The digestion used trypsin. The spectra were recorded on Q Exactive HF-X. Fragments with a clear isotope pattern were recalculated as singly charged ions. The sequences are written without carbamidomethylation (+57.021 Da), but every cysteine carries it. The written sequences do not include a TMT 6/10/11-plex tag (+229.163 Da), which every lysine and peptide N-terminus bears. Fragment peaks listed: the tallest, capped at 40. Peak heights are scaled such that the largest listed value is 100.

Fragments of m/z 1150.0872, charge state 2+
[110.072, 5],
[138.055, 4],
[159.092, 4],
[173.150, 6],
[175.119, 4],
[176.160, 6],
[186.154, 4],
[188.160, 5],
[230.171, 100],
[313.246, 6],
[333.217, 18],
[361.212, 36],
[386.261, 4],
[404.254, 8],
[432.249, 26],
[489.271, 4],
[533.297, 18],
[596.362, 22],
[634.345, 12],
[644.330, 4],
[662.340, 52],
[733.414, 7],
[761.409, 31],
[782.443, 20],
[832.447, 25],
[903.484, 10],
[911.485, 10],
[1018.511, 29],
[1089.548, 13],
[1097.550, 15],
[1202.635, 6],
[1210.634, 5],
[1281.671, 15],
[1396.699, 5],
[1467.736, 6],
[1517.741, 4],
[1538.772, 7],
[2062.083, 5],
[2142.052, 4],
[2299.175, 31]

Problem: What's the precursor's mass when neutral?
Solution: First m/z − 1.00728, then × 2: 2298.160 Da.

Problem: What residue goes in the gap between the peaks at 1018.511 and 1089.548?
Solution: The two peaks differ by 71.037; this matches alanine (A), residue mass 71.037.

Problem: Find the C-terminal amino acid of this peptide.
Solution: The residue is tyrosine (Y).

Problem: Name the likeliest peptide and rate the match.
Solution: MATEVAADALGEEWKGY - confident, 99%

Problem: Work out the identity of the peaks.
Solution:
- 230.171: tag ion
- 662.340: b4+
- 361.212: b1+
- 761.409: b5+
- 2299.175: precursor+
- 1018.511: b8+
- 432.249: b2+
- 832.447: b6+
- 596.362: y3+
- 782.443: y4+
- 333.217: a1+
- 533.297: b3+
- 1281.671: y9+
- 1097.550: y7+
- 1089.548: b9+
- 634.345: a4+
- 911.485: y5+
- 903.484: b7+
- 404.254: a2+
- 1538.772: y12+
- 733.414: a5+
- 1467.736: y11+
- 1202.635: b10+
- 1210.634: y8+
- 1396.699: y10+
- 1517.741: b13+
- 644.330: b4-H2O+
- 159.092: imm. W

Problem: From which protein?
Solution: Small ribosomal subunit protein eS6 (RPS6, P62753), residues 32 to 48.

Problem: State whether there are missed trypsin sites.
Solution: 1, on the C-terminal side of K15.

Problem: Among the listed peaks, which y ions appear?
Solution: y3, y4, y5, y7, y8, y9, y10, y11 and y12.

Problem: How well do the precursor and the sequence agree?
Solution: Calculated m/z: 1150.0877; error: -0.4 ppm.